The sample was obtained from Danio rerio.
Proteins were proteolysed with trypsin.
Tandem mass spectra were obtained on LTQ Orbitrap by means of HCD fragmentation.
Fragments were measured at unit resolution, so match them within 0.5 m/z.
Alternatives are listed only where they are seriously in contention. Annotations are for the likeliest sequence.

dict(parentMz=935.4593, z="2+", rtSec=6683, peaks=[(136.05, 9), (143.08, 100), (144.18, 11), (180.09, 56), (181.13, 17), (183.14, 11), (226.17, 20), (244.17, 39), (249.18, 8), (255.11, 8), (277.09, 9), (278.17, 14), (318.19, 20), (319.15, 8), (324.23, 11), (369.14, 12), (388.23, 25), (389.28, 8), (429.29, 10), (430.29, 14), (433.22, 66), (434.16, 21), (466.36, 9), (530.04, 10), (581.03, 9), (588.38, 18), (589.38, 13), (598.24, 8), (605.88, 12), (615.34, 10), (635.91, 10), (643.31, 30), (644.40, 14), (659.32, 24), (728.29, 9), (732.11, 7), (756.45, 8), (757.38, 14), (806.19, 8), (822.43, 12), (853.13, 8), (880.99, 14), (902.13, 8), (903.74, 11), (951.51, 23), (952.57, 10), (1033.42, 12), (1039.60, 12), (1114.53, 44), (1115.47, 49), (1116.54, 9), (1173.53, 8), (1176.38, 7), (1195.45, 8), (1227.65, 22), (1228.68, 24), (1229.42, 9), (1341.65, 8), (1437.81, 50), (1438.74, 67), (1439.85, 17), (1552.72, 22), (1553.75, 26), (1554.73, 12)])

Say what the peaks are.
244.17 is y(2) | 430.29 is y(3) | 588.38 is y(5) | 659.32 is y(6) | 822.43 is y(7) | 951.51 is y(8) | 1114.53 is y(9) | 1227.65 is y(10) | 1437.81 is y(12) | 1552.72 is y(13) | 318.19 is b(2) | 433.22 is b(3) | 643.31 is b(5) | 756.45 is b(6) | 226.17 is y(2)-H2O | 143.08 is a(1) | 615.34 is a(5) | 136.05 is imm Y | 434.16 is b(3) isotope | 644.40 is b(5) isotope | 952.57 is y(8) isotope | 1553.75 is y(13) isotope

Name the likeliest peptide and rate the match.
(cam)-LM(ox)DPLLYEYAGTWPK, probable

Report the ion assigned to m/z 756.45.
The signal at m/z 756.45 corresponds to b(6), namely the first 6 residues (LMDPLL), charge 1+.

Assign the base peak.
The peak at m/z 143.08 is a(1): the first residue (L), charge 1+, minus CO.

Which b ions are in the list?
b2, b3, b5 and b6.

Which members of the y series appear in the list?
y2, y3, y5, y6, y7, y8, y9, y10, y12 and y13.